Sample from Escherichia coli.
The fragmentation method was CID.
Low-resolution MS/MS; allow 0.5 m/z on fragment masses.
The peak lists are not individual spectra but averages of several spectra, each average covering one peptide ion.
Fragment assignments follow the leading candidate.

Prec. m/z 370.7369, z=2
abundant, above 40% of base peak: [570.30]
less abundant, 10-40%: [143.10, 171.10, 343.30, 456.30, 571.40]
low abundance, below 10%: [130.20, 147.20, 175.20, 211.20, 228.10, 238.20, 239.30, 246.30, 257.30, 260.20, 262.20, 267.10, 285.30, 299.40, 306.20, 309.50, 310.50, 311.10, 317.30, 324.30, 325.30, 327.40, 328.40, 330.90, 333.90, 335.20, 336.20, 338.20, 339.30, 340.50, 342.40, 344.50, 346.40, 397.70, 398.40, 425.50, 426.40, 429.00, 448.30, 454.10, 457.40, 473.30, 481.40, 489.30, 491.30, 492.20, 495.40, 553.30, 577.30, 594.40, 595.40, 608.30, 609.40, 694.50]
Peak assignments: 147.20 [y1+ +K], 246.30 [y2+ +V], 343.30 [y3+ +P], 456.30 [y4+ +L], 570.30 [y5+ +N], 342.40 [y6++ +L], 171.10 [b2+ +GL], 285.30 [b3+ +N], 398.40 [b4+ +L], 594.40 [b6+ +PV], 553.30 [y5-NH3+], 267.10 [b3-H2O+], 577.30 [b6-NH3+], 143.10 [a2+], 457.40 [y4+ M+1], 571.40 [y5+ M+1], 595.40 [b6+ M+1]
Peptide matches: {"GLNLPVK": "99%"}
Chemical formula: C34H61N9O9; Monoisotopic mass: 739.4592 Da; Share of listed intensity explained: 75%; Bond coverage: 6 of 6